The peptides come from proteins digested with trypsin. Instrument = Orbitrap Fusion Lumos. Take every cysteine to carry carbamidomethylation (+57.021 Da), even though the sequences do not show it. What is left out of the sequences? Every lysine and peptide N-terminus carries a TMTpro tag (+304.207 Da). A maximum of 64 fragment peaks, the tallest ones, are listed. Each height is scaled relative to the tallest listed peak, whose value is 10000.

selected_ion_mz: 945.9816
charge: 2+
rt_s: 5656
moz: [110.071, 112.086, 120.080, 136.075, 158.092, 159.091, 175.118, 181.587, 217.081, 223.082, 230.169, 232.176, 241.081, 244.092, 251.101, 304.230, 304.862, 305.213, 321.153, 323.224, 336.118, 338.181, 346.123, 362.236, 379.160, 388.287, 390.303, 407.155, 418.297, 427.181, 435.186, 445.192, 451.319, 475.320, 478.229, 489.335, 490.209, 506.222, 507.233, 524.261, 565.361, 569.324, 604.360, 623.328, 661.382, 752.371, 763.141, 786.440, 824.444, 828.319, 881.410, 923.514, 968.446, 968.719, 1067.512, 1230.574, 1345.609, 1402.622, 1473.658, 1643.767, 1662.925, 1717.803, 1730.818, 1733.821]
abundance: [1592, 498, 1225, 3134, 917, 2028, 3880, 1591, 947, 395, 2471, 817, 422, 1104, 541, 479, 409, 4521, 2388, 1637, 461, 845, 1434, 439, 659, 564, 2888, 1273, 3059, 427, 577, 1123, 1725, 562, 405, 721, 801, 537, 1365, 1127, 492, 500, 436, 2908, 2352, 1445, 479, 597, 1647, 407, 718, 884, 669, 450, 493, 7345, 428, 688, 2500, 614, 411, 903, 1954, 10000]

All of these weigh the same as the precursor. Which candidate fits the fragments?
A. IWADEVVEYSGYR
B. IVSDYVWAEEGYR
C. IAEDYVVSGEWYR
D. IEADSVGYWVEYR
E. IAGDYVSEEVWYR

Best fit: E
Counting the matched b and y ions gives 4 for A, 4 for B, 7 for C, 5 for D and 17 for E.

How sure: 0.99
Marked peaks:
| m/z | ion |
|---|---|
| 112.086 | imm R-NH3 |
| 136.075 | imm Y |
| 158.092 | y1-NH3 |
| 159.091 | imm W |
| 175.118 | y1 |
| 217.081 | int(SE) |
| 244.092 | int(AGD) |
| 305.213 | cleaved tag |
| 321.153 | y2-NH3 |
| 336.118 | int(GDY) |
| 338.181 | y2 |
| 346.123 | int(SEE) |
| 390.303 | a1 |
| 407.155 | int(AGDY) |
| 418.297 | b1 |
| 435.186 | int(GDYV) |
| 445.192 | int(VSEE) |
| 489.335 | b2 |
| 507.233 | y3-NH3 |
| 524.261 | y3 |
| 623.328 | y4 |
| 661.382 | b4 |
| 752.371 | y5 |
| 824.444 | b5 |
| 881.410 | y6 |
| 923.514 | b6 |
| 968.446 | y7 |
| 1067.512 | y8 |
| 1230.574 | y9 |
| 1345.609 | y10 |
| 1402.622 | y11 |
| 1473.658 | y12 |